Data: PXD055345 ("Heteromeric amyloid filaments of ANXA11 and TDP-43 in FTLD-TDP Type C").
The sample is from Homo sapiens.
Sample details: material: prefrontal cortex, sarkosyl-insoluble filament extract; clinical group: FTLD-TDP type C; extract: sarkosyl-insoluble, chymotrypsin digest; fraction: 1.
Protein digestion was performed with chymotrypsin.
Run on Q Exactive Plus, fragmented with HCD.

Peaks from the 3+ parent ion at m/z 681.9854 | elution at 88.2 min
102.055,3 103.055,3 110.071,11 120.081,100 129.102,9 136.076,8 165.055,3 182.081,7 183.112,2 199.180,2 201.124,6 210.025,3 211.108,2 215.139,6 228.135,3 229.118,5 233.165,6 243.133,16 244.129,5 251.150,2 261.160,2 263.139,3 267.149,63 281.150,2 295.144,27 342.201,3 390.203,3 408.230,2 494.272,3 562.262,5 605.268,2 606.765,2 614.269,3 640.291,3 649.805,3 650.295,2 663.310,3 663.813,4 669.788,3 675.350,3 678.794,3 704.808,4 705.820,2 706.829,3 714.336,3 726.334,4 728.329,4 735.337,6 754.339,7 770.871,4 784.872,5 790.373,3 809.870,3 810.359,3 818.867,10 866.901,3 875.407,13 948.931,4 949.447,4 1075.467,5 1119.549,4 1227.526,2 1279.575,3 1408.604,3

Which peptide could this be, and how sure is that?
FFIEVEC(+57.02)SNKDLHSGVY 99%

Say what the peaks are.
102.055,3[E immonium] 103.055,3[unassigned] 110.071,11[H immonium] 120.081,100[F immonium] 129.102,9[unassigned] 136.076,8[Y immonium] 165.055,3[unassigned] 182.081,7[y1] 183.112,2[unassigned] 199.180,2[unassigned] 201.124,6[int EV-CO] 210.025,3[unassigned] 211.108,2[int EV-H2O] 215.139,6[int IE-CO] 228.135,3[unassigned] 229.118,5[int EV] 233.165,6[int FI-CO] 243.133,16[int IE] 244.129,5[int KD] 251.150,2[int LH] 261.160,2[int FI] 263.139,3[y2-H2O] 267.149,63[a2] 281.150,2[y2] 295.144,27[b2] 342.201,3[int IEV] 390.203,3[int FIE] 408.230,2[b3] 494.272,3[int KDLH] 562.262,5[y5] 605.268,2[unassigned] 606.765,2[unassigned] 614.269,3[unassigned] 640.291,3[y11++] 649.805,3[unassigned] 650.295,2[unassigned] 663.310,3[unassigned] 663.813,4[unassigned] 669.788,3[unassigned] 675.350,3[y6] 678.794,3[unassigned] 704.808,4[y12++] 705.820,2[unassigned] 706.829,3[unassigned] 714.336,3[unassigned] 726.334,4[unassigned] 728.329,4[unassigned] 735.337,6[unassigned] 754.339,7[y13++] 770.871,4[unassigned] 784.872,5[unassigned] 790.373,3[y7] 809.870,3[y14-H2O++] 810.359,3[y14-NH3++] 818.867,10[y14++] 866.901,3[y15-NH3++] 875.407,13[y15++] 948.931,4[unassigned] 949.447,4[unassigned] 1075.467,5[unassigned] 1119.549,4[y10] 1227.526,2[unassigned] 1279.575,3[y11] 1408.604,3[y12]